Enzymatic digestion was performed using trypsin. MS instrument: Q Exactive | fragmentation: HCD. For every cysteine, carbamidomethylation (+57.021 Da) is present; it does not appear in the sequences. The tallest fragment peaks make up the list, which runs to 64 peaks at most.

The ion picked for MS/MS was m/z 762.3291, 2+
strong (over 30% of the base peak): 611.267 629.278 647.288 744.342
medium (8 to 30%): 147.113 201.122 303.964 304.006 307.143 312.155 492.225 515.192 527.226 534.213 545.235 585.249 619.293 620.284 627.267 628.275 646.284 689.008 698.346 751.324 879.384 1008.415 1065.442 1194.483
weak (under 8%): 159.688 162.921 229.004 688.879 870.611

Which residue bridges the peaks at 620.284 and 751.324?
gap=131.040; residue=methionine (M); residue mass=131.040

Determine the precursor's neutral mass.
Take the m/z, subtract 1.00728, multiply what remains by 2, and you get 1522.644 Da.

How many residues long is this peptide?
13 amino acid residues.

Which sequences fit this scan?
LSEEGEQMQNACK
Match confidence: 0.99

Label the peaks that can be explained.
147.113 is y1, 201.122 is b2, 307.143 is y2, 312.155 is b3-H2O, 492.225 is y4, 620.284 is y5, 627.267 is b6-H2O, 751.324 is y6, 879.384 is y7, 1008.415 is y8, 1065.442 is y9, 1194.483 is y10

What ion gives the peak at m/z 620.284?
At m/z 620.284 the ion is y5, which denotes the last 5 residues (QNACK), charge 1+.

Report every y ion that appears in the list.
y1, y2, y4, y5, y6, y7, y8, y9 and y10.

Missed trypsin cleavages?
Missed cleavages: none.